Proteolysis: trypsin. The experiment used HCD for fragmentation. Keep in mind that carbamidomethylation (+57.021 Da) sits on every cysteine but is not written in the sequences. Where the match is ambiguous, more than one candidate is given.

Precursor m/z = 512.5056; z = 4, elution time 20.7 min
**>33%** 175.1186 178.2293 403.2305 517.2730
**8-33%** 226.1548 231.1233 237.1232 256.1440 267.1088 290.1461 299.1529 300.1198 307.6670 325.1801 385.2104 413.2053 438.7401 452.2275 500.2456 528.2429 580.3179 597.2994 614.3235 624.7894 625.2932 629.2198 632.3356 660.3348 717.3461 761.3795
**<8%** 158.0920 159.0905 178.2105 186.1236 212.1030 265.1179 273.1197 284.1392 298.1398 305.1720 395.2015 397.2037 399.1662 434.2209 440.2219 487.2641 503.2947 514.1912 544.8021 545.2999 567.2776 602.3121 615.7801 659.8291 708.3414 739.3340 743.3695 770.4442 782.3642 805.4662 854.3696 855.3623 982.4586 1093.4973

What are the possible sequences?
GKHEKPKPWDDDPNIDR (prob. 99%)

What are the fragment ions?
175.1186,y1
290.1461,y2
403.2305,y3
517.2730,y4
614.3235,y5
307.6670,y5++
186.1236,b2
452.2275,b4
580.3179,b5
805.4662,b7
544.8021,b9++
602.3121,b10++
659.8291,b11++
440.2219,b11+++
717.3461,b12++
158.0920,y1-NH3
273.1197,y2-NH3
500.2456,y4-NH3
597.2994,y5-NH3
299.1529,y5-NH3++
305.1720,b3-H2O
708.3414,b12-H2O++
212.1030,int(PN)
226.1548,int(KP)
256.1440,int(PW-CO)
267.1088,int(HE)
284.1392,int(PW)
395.2015,int(KHE)
399.1662,int(PWD)
514.1912,int(PWDD)
629.2198,int(PWDDD)
159.0905,imm W
545.2999,b9++ isotope

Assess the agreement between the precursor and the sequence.
The error is +0.7 ppm, given a calculated m/z of 512.5053.

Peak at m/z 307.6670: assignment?
Ion y5++ is the peak at m/z 307.6670: the last 5 residues (PNIDR), charge 2+.

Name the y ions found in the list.
y1, y2, y3, y4 and y5.

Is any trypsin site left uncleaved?
missed=1; after K2.